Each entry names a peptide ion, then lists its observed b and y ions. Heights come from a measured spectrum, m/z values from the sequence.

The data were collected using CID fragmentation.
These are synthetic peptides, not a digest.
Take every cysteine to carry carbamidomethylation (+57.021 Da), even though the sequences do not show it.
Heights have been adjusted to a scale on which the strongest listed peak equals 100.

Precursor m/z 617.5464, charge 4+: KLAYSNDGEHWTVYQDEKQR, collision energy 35
216.140 1 y3^2+
242.186 2 b2
280.661 7 y4^2+
303.178 5 y2
338.175 1 y5^2+
402.204 2 y6^2+
431.272 6 y3
476.287 3 b4
483.736 7 y7^2+
497.244 24 y11^3+
533.270 4 y8^2+
540.258 1 y12^3+
558.259 11 b10^2+
559.266 100 y13^3+
563.319 1 b5
583.794 12 y9^2+
597.608 3 y14^3+
635.622 6 y15^3+
651.299 5 b11^2+
664.633 28 y16^3+
675.342 13 y5
676.833 21 y10^2+
677.362 20 b6
679.638 1 b17^3+
701.823 6 b12^2+
718.987 52 y17^3+
722.336 2 b18^3+
742.666 74 y18^3+
745.363 13 y11^2+
751.357 11 b13^2+
780.361 60 y19^3+
792.389 20 b7
803.401 6 y6
809.884 1 y12^2+
832.889 7 b14^2+
838.395 14 y13^2+
849.410 1 b8
895.908 9 y14^2+
896.918 3 b15^2+
952.930 12 y15^2+
954.432 13 b16^2+
966.464 4 y7
978.453 6 b9
996.446 37 y16^2+
1018.953 3 b17^2+
1065.532 1 y8
1077.977 17 y17^2+
1083.000 2 b18^2+
1113.496 4 y18^2+
1115.512 2 b10
1166.580 1 y9

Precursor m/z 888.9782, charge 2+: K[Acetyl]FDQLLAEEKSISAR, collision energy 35
318.181 8 b2
333.188 10 y3
395.725 1 y7^2+
433.208 17 b3
446.272 9 y4
460.246 1 y8^2+
495.764 1 y9^2+
533.304 35 y5
552.306 2 y10^2+
561.267 10 b4
608.848 2 y11^2+
661.399 32 y6
666.346 2 b11^2+
672.878 13 y12^2+
674.351 14 b5
722.888 4 b12^2+
730.391 23 y13^2+
787.435 12 b6
790.442 41 y7
801.922 1 b14^2+
803.925 9 y14^2+
858.472 13 b7
919.484 47 y8
987.515 10 b8
990.521 100 y9
1103.605 82 y10
1116.557 9 b9
1216.690 30 y11
1244.652 5 b10
1331.684 5 b11
1344.748 17 y12
1444.768 7 b12
1459.775 15 y13
1531.800 1 b13
1602.837 3 b14
1606.844 1 y14

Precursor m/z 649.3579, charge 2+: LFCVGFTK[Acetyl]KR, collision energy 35
261.160 13 b2
303.214 6 y2
389.732 5 y6^2+
421.190 30 b3
439.266 4 y7^2+
473.319 8 y3
498.255 2 b8^2+
519.282 74 y8^2+
520.259 9 b4
562.302 5 b9^2+
574.367 26 y4
577.280 3 b5
592.816 65 y9^2+
721.436 17 y5
724.349 2 b6
778.457 100 y6
825.396 1 b7
877.525 43 y7
995.502 5 b8
1037.556 28 y8
1123.597 6 b9
1184.625 2 y9

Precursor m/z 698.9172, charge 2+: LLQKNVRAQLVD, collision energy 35
227.175 4 b2
355.234 7 b3
426.774 2 b7^2+
474.256 1 y4
483.329 3 b4
521.804 3 y9^2+
526.322 18 b9^2+
545.293 1 y5
582.864 43 b10^2+
585.833 18 y10^2+
597.372 8 b5
632.398 100 b11^2+
642.375 13 y11^2+
800.462 11 y7
852.541 11 b7
914.505 42 y8
923.578 6 b8
1042.600 22 y9
1051.637 10 b9
1164.721 3 b10
1170.659 5 y10

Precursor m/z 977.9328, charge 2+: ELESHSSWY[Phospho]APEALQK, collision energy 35
275.171 1 y2
372.177 2 b3
388.255 12 y3
459.293 30 y4
588.335 3 y5
596.267 9 b5
600.224 2 b9^2+
635.742 2 b10^2+
636.787 1 y10^2+
683.299 13 b6
684.269 5 b11^2+
685.388 100 y6
748.832 25 y12^2+
756.425 56 y7
770.332 8 b7
784.309 6 b13^2+
792.348 56 y13^2+
840.851 5 b14^2+
856.869 6 y14^2+
904.880 7 b15^2+
913.411 11 y15^2+
956.411 13 b8
999.455 42 y8
1185.534 32 y9
1199.441 12 b9
1270.478 29 b10
1272.566 42 y10
1359.598 41 y11
1367.530 2 b11
1496.657 12 y12
1567.610 12 b13
1583.689 2 y13
1680.694 8 b14
1808.753 4 b15

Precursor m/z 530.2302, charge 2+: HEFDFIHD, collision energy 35
267.109 38 b2
271.104 56 y2
384.188 7 y3
395.182 7 b6^2+
397.179 4 y6^2+
461.701 3 y7^2+
463.711 100 b7^2+
646.283 8 y5
676.273 10 b5
789.357 99 b6
793.352 58 y6
922.394 23 y7

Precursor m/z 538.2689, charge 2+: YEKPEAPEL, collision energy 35
261.145 3 y2
293.113 42 b2
358.197 81 y3
359.674 12 b6^2+
392.216 1 y7^2+
408.200 13 b7^2+
421.208 7 b3
429.234 13 y4
472.722 94 b8^2+
647.304 13 b5
655.330 29 y6
718.341 100 b6
783.425 86 y7
815.393 7 b7
912.467 4 y8
944.436 26 b8

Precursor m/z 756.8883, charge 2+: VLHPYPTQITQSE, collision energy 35
235.092 2 y2
350.219 2 b3
354.197 3 b6^2+
363.151 2 y3
447.271 3 b4
464.199 5 y4
468.751 2 b8^2+
525.293 5 b9^2+
575.816 10 b10^2+
577.283 3 y5
610.335 14 b5
639.846 20 b11^2+
683.362 100 b12^2+
705.341 8 y6
707.388 35 b6
806.389 3 y7
808.435 10 b7
903.442 5 y8
936.494 8 b8
1049.578 23 b9
1066.505 4 y9
1150.625 11 b10
1163.558 4 y10
1278.684 10 b11
1365.716 7 b12